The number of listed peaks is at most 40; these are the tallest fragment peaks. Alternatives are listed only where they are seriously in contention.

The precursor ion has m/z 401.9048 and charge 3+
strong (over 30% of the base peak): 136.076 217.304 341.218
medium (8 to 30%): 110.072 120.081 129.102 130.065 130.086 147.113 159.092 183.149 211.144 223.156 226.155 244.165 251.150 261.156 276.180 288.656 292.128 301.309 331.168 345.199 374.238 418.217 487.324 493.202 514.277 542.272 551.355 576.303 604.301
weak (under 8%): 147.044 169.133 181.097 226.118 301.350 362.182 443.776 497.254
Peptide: FRNWLLLNK
Match probability: 99%
Calculated monoisotopic mass: 1202.6924 Da
Precursor error: +0.1 ppm
Share of listed intensity explained: 46%
Bond coverage: 6 of 8
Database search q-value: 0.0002
Observed mass: 1202.693 Da
Residues whose order the peaks leave open: F1-N3
Fragment assignments: 147.113 = y1 +K, 261.156 = y2 +N, 374.238 = y3 +L, 487.324 = y4 +L, 244.165 = y4^2, 418.217 = b3 +FRN, 604.301 = b4 +W, 129.102 = y1-H2O, 130.086 = y1-NH3, 276.180 = a2, 576.303 = a4, 341.218 = LLN internal, 120.081 = F immonium, 159.092 = W immonium

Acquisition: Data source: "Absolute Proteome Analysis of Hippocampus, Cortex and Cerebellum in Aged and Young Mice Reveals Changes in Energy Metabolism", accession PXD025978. The material is from Mus musculus. Experimental condition: strain: C57BL/10J; extract: SDS lysate, MED FASP LysC and trypsin digest. Proteins were subjected to digestion with trypsin. Spectra were recorded on Q Exactive HF using HCD fragmentation.